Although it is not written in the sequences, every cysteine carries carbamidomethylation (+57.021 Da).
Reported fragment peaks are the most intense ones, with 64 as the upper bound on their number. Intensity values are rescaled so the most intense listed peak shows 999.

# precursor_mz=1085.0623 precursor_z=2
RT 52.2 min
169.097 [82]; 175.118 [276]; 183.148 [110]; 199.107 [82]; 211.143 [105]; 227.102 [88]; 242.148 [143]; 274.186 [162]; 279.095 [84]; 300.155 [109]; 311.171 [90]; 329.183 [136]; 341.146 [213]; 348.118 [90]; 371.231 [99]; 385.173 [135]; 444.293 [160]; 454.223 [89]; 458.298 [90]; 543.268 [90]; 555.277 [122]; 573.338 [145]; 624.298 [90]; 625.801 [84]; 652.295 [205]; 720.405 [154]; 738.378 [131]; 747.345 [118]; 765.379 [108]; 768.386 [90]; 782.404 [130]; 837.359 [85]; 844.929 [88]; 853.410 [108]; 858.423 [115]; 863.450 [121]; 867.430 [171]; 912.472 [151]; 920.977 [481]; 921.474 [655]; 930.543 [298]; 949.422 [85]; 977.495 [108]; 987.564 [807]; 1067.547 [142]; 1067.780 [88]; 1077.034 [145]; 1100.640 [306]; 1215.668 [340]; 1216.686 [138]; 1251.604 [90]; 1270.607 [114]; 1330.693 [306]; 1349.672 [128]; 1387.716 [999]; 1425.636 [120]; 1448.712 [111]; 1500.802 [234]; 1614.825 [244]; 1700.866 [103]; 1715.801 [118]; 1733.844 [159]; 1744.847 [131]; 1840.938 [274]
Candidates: {"AGLSPENLGDDLGPLFEAVVR": "99%"}
Modifications: none
Elemental formula: C96H153N25O32
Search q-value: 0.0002
Stretches of unproven order: A1-L3, P5-E6, P14-L15, A18-V19
Explained peaks:
169.097 [82] (?); 175.118 [276] (y1); 183.148 [110] (internal PL-CO); 199.107 [82] (internal PE-CO); 211.143 [105] (internal PL); 227.102 [88] (internal PE); 242.148 [143] (b3); 274.186 [162] (y2); 279.095 [84] (?); 300.155 [109] (internal EAV); 311.171 [90] (b4-H2O); 329.183 [136] (b4); 341.146 [213] (internal PEN); 348.118 [90] (?); 371.231 [99] (?); 385.173 [135] (?); 444.293 [160] (y4); 454.223 [89] (?); 458.298 [90] (?); 543.268 [90] (?); 555.277 [122] (b6); 573.338 [145] (y5); 624.298 [90] (?); 625.801 [84] (?); 652.295 [205] (b7-NH3); 720.405 [154] (y6); 738.378 [131] (?); 747.345 [118] (?); 765.379 [108] (b8-NH3); 768.386 [90] (?); 782.404 [130] (b8); 837.359 [85] (?); 844.929 [88] (?); 853.410 [108] (?); 858.423 [115] (?); 863.450 [121] (y16-H2O^2); 867.430 [171] (?); 912.472 [151] (y17-NH3^2); 920.977 [481] (y17^2); 921.474 [655] (y17^2 iso1); 930.543 [298] (y8); 949.422 [85] (?); 977.495 [108] (?); 987.564 [807] (y9); 1067.547 [142] (?); 1067.780 [88] (?); 1077.034 [145] (?); 1100.640 [306] (y10); 1215.668 [340] (y11); 1216.686 [138] (?); 1251.604 [90] (?); 1270.607 [114] (?); 1330.693 [306] (y12); 1349.672 [128] (?); 1387.716 [999] (y13); 1425.636 [120] (?); 1448.712 [111] (?); 1500.802 [234] (y14); 1614.825 [244] (y15); 1700.866 [103] (?); 1715.801 [118] (?); 1733.844 [159] (?); 1744.847 [131] (?); 1840.938 [274] (y17)

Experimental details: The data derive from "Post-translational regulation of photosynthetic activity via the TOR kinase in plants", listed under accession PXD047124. The material is from Nicotiana benthamiana. Sample details: material: leaf; treatment: biotin labelling; time: 2 h; extract: streptavidin enrichment of biotinylated proteins. Proteolytic enzyme: trypsin. These are HCD spectra acquired on Q Exactive.